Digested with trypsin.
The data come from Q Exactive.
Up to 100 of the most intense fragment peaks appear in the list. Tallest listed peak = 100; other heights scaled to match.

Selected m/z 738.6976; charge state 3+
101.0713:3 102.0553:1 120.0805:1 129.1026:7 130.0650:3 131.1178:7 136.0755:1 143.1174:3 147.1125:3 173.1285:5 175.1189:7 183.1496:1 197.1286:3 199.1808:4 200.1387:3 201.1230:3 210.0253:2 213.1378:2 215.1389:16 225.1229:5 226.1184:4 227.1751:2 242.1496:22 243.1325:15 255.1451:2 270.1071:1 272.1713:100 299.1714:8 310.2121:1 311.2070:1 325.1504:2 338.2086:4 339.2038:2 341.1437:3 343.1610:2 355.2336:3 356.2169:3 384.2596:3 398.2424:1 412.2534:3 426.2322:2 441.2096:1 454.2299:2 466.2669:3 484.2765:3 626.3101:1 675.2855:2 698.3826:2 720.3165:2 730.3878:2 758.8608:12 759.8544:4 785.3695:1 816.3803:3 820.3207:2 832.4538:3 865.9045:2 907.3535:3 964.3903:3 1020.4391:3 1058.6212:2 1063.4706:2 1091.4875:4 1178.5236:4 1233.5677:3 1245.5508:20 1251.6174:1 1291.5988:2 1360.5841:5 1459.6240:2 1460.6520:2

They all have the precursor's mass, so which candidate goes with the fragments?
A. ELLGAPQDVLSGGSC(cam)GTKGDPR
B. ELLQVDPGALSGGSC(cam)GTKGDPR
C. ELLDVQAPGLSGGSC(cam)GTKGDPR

Which one? B, ELLQVDPGALSGGSC(cam)GTKGDPR. Matched b and y ions stand at 10 for A, 13 for B and 10 for C.

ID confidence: 99%
Interpreted peaks: y2 = 272.1713; int. LQ = 242.1496; a2 = 215.1389; b2 = 243.1325; y16^2+ = 758.8608; y1 = 175.1189; b2-H2O = 225.1229; int. LS-CO = 173.1285; b3-H2O = 338.2086; int. PGA = 226.1184; int. LL-CO = 199.1808; y11 = 1091.4875; y12 = 1178.5236; Imm-Q = 101.0713; y17^2+ = 816.3803; int. DPGA = 341.1437; int. LLQ = 355.2336; b4-H2O = 466.2669; int. LS = 201.1230; b3 = 356.2169; b4 = 484.2765; y13 = 1291.5988; y2-NH3 = 255.1451; int. PGAL = 339.2038; int. LL = 227.1751; y18^2+ = 865.9045; b6 = 698.3826; int. PGALS = 426.2322; y7 = 730.3878; int. QVD = 343.1610; int. DPG = 270.1071; a1 = 102.0553